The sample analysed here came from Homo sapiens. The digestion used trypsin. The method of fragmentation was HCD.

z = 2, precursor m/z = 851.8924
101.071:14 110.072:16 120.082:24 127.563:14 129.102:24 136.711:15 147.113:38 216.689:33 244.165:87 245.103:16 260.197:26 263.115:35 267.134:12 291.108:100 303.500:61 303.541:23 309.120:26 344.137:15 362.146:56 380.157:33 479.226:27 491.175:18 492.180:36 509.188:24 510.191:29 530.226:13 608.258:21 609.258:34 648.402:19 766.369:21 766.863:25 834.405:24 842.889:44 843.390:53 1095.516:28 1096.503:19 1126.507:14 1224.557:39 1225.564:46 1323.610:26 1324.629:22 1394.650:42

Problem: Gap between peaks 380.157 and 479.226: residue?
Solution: A residue mass of 99.068, that of valine (V), matches the observed gap of 99.069.

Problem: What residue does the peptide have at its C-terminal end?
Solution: K = lysine.

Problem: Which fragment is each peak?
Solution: 147.113 -> y1, 260.197 -> y2, 648.402 -> y5, 1095.516 -> y9, 1224.557 -> y10, 1323.610 -> y11, 1394.650 -> y12, 766.369 -> y13 2+, 309.120 -> b2, 380.157 -> b3, 479.226 -> b4, 608.258 -> b5, 129.102 -> y1-H2O, 291.108 -> b2-H2O, 362.146 -> b3-H2O, 842.889 -> precursor-H2O 2+, 843.390 -> precursor-NH3 2+, 101.071 -> Imm-Q, 110.072 -> Imm-H, 120.082 -> Imm-F, 1225.564 -> y10 isotope

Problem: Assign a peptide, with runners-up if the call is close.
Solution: (ac)-EHAVEGDC(cam)DFQLLK
How sure: high
Also possible: nothing close

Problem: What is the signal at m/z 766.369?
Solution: The peak at m/z 766.369 is the ion y13 2+, which here means the last 13 residues (HAVEGDCDFQLLK), charge 2+.